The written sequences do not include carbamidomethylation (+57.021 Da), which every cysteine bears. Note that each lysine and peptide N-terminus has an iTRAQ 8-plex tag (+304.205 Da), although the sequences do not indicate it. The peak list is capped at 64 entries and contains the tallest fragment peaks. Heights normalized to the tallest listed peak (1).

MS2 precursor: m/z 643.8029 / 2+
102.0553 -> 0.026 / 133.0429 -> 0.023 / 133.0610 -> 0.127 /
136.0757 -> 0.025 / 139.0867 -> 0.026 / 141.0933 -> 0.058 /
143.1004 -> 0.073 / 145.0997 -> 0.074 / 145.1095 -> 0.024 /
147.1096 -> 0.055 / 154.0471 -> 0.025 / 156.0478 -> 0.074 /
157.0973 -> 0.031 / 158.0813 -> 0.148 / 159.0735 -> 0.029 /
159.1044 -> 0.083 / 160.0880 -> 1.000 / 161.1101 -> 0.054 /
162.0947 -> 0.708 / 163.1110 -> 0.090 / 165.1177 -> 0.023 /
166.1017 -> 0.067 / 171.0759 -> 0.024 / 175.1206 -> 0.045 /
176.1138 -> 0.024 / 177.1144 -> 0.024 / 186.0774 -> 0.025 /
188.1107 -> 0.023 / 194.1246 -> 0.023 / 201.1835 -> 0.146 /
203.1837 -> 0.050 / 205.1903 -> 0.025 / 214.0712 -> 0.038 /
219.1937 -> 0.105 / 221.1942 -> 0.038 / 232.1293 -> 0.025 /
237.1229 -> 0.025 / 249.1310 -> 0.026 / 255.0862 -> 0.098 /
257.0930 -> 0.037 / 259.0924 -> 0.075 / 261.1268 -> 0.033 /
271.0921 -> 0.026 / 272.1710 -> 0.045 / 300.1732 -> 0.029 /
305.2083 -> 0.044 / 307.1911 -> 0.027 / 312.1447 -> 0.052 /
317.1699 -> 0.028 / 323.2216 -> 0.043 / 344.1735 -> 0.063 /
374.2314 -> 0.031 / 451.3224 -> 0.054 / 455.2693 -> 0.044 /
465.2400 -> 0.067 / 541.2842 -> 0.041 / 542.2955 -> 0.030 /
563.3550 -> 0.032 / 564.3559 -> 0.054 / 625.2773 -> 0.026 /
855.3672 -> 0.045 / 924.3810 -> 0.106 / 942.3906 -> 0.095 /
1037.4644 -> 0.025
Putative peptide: CCTESLVN
Probability: 0.75
Measured neutral mass: 1285.591 Da
Fragment assignments:
102.0553 -> 0.026 = Imm-E / 133.0429 -> 0.023 = Imm-C(cam) / 133.0610 -> 0.127 = y1 /
136.0757 -> 0.025 = unknown / 139.0867 -> 0.026 = unknown / 141.0933 -> 0.058 = unknown /
143.1004 -> 0.073 = unknown / 145.0997 -> 0.074 = unknown / 145.1095 -> 0.024 = unknown /
147.1096 -> 0.055 = unknown / 154.0471 -> 0.025 = unknown / 156.0478 -> 0.074 = unknown /
157.0973 -> 0.031 = unknown / 158.0813 -> 0.148 = unknown / 159.0735 -> 0.029 = unknown /
159.1044 -> 0.083 = unknown / 160.0880 -> 1.000 = unknown / 161.1101 -> 0.054 = unknown /
162.0947 -> 0.708 = unknown / 163.1110 -> 0.090 = unknown / 165.1177 -> 0.023 = unknown /
166.1017 -> 0.067 = unknown / 171.0759 -> 0.024 = unknown / 175.1206 -> 0.045 = unknown /
176.1138 -> 0.024 = unknown / 177.1144 -> 0.024 = unknown / 186.0774 -> 0.025 = unknown /
188.1107 -> 0.023 = unknown / 194.1246 -> 0.023 = unknown / 201.1835 -> 0.146 = unknown /
203.1837 -> 0.050 = unknown / 205.1903 -> 0.025 = unknown / 214.0712 -> 0.038 = unknown /
219.1937 -> 0.105 = unknown / 221.1942 -> 0.038 = unknown / 232.1293 -> 0.025 = y2 /
237.1229 -> 0.025 = unknown / 249.1310 -> 0.026 = unknown / 255.0862 -> 0.098 = unknown /
257.0930 -> 0.037 = unknown / 259.0924 -> 0.075 = unknown / 261.1268 -> 0.033 = unknown /
271.0921 -> 0.026 = unknown / 272.1710 -> 0.045 = unknown / 300.1732 -> 0.029 = unknown /
305.2083 -> 0.044 = unknown / 307.1911 -> 0.027 = unknown / 312.1447 -> 0.052 = unknown /
317.1699 -> 0.028 = unknown / 323.2216 -> 0.043 = unknown / 344.1735 -> 0.063 = unknown /
374.2314 -> 0.031 = unknown / 451.3224 -> 0.054 = unknown / 455.2693 -> 0.044 = unknown /
465.2400 -> 0.067 = b1 / 541.2842 -> 0.041 = unknown / 542.2955 -> 0.030 = unknown /
563.3550 -> 0.032 = unknown / 564.3559 -> 0.054 = unknown / 625.2773 -> 0.026 = b2 /
855.3672 -> 0.045 = b4 / 924.3810 -> 0.106 = b5-H2O / 942.3906 -> 0.095 = b5 /
1037.4644 -> 0.025 = b6-H2O

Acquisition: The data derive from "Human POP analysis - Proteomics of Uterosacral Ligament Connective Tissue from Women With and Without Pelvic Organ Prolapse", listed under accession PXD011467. The sample under study is from Homo sapiens. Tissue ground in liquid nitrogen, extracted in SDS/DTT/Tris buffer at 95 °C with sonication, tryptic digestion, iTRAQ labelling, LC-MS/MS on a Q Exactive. The sample: material: uterosacral ligament connective tissue. Protein cleavage by trypsin. Tandem mass spectra were obtained on Q Exactive.